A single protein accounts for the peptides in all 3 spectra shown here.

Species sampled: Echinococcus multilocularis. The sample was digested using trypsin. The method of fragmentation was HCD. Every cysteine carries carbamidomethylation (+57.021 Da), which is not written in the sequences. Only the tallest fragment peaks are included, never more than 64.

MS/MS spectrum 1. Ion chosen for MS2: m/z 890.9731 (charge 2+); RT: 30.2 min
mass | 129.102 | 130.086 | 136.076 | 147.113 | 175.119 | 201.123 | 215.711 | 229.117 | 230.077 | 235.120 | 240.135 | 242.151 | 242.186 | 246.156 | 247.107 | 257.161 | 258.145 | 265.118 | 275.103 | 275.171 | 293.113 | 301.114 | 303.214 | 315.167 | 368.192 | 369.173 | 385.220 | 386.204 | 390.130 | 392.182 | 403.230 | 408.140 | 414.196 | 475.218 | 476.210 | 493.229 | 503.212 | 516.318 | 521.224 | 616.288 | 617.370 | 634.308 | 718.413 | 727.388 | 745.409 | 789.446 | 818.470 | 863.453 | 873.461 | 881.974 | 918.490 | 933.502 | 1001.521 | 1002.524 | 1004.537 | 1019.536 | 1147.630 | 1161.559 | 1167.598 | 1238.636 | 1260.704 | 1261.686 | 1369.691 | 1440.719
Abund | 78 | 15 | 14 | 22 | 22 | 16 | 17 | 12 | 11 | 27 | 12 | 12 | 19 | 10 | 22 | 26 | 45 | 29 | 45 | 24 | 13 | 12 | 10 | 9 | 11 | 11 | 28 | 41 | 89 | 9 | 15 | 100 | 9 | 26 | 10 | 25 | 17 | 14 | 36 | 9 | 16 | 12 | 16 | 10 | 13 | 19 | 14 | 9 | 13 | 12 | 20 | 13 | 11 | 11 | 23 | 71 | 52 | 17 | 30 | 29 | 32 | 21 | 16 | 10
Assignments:
m/z 147.113: y1
m/z 275.171: y2
m/z 403.230: y3
m/z 516.318: y4
m/z 718.413: y6
m/z 789.446: y7
m/z 918.490: y8
m/z 1019.536: y9
m/z 1147.630: y10
m/z 1260.704: y11
m/z 293.113: b2
m/z 408.140: b3
m/z 521.224: b4
m/z 634.308: b5
m/z 863.453: b7
m/z 129.102: y1-18
m/z 130.086: y1-17
m/z 257.161: y2-18
m/z 258.145: y2-17
m/z 385.220: y3-18
m/z 386.204: y3-17
m/z 1001.521: y9-18
m/z 275.103: b2-18
m/z 390.130: b3-18
m/z 503.212: b4-18
m/z 265.118: a2
m/z 493.229: a4
m/z 201.123: internal-DI-28
m/z 229.117: internal-DI
m/z 242.151: internal-LQ
m/z 242.186: internal-LK
m/z 392.182: internal-YDI
m/z 136.076: immonium Y
m/z 1002.524: y9-18 isotope
Putative peptide: EYDILKTEATTLQQK - 0.99

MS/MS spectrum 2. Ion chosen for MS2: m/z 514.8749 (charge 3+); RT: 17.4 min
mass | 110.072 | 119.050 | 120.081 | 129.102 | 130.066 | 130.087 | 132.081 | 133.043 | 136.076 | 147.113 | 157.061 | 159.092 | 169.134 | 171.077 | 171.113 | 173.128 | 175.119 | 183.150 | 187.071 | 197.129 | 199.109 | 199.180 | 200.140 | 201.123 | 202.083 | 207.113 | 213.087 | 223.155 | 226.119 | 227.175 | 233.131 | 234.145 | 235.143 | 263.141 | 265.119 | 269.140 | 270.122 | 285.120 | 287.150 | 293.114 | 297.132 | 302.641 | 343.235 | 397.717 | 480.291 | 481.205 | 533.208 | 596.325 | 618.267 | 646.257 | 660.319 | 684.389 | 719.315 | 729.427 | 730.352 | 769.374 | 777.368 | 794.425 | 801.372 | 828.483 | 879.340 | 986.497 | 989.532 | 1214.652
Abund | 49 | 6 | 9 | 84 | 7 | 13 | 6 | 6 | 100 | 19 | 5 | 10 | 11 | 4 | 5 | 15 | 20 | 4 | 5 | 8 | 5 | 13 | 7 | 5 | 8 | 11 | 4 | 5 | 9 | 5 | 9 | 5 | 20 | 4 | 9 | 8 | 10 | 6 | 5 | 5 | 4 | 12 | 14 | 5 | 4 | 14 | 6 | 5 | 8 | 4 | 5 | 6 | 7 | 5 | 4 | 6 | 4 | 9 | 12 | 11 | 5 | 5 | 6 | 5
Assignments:
m/z 147.113: y1
m/z 234.145: y2
m/z 481.205: y4
m/z 618.267: y5
m/z 719.315: y6
m/z 879.340: y7
m/z 533.208: y9^2
m/z 129.102: y1-18
m/z 130.087: y1-17
m/z 297.132: b2-18
m/z 646.257: b5-18
m/z 287.150: a2
m/z 110.072: immonium H
m/z 133.043: immonium C(cam)
m/z 136.076: immonium Y
m/z 159.092: immonium W
Putative peptide: QWYGECTHSCSK - 0.99

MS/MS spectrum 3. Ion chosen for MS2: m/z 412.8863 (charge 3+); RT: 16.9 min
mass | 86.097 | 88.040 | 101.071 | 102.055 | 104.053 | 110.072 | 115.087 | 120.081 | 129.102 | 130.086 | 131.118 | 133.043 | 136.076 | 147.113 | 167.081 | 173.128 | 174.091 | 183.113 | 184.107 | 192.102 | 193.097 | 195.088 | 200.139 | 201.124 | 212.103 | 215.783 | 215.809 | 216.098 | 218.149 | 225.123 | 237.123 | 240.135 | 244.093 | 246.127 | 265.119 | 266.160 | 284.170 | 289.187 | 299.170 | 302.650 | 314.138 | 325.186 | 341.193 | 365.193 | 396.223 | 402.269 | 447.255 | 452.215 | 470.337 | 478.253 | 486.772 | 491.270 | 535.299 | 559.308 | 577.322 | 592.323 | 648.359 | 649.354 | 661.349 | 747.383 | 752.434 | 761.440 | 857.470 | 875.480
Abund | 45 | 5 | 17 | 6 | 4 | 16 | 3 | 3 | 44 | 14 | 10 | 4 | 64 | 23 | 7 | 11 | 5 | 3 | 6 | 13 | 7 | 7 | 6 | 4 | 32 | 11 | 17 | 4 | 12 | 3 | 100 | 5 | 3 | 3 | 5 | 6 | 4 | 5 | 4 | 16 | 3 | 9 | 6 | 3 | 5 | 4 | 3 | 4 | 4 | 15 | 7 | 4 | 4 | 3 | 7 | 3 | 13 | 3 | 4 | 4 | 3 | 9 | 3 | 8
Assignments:
m/z 147.113: y1
m/z 284.170: y2
m/z 341.193: y3
m/z 478.253: y4
m/z 577.322: y5
m/z 648.359: y6
m/z 761.440: y7
m/z 875.480: y8
m/z 486.772: y9^2
m/z 265.119: b2
m/z 129.102: y1-18
m/z 130.086: y1-17
m/z 266.160: y2-18
m/z 237.123: a2
m/z 184.107: internal-PN-28
m/z 195.088: internal-HG
m/z 212.103: internal-PN
m/z 299.170: internal-NLA
m/z 325.186: internal-PNL
m/z 365.193: internal-AVHG
m/z 396.223: internal-PNLA
m/z 86.097: immonium L/I
m/z 110.072: immonium H
m/z 136.076: immonium Y
Putative peptide: TYPNLAVHGHK - 0.99

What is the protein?
Expressed conserved protein (EmuJ_000124000, A0A087VZ83).

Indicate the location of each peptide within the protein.
EYDILKTEATTLQQK (62-76), QWYGECTHSCSK (120-131), TYPNLAVHGHK (135-145).

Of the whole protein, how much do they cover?
17% coverage, from 38 of 229 residues.